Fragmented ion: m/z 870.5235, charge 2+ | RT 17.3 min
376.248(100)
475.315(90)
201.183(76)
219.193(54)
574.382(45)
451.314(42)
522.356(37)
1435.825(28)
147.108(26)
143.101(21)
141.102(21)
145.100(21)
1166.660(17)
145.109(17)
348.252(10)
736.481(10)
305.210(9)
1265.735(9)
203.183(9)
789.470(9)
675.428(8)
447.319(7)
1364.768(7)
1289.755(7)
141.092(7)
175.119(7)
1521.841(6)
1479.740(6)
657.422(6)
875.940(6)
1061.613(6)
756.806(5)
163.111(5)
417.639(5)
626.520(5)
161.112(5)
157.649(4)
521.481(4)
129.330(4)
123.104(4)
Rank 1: [iTRAQ8plex]-AVVTNSQTLAK[iTRAQ8plex]
Certainty: near certain
Elemental formula: C62[13C]14H134N20[15N]2O23 | Intensity explained: 52% | Precursor neutral mass: 1739.032 Da | Order taken from the database: S6-Q7, T8-L9
Matched peaks: 305.210: intact tag; 348.252: a1; 376.248: b1; 447.319: a2; 451.314: y1; 475.315: b2; 522.356: y2; 574.382: b3; 657.422: b4-H2O; 675.428: b4; 736.481: y4; 789.470: b5; 1166.660: y8; 1265.735: y9

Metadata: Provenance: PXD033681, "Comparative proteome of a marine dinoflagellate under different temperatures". The sample under study is from Prorocentrum donghaiense. Sample conditions: material: cells; medium: K medium in filtered seawater (30 psu); itraq mix: 19, 22, 25 and 28 °C, two biological replicates each. The protease here was trypsin. Spectra were recorded on Q Exactive using HCD fragmentation.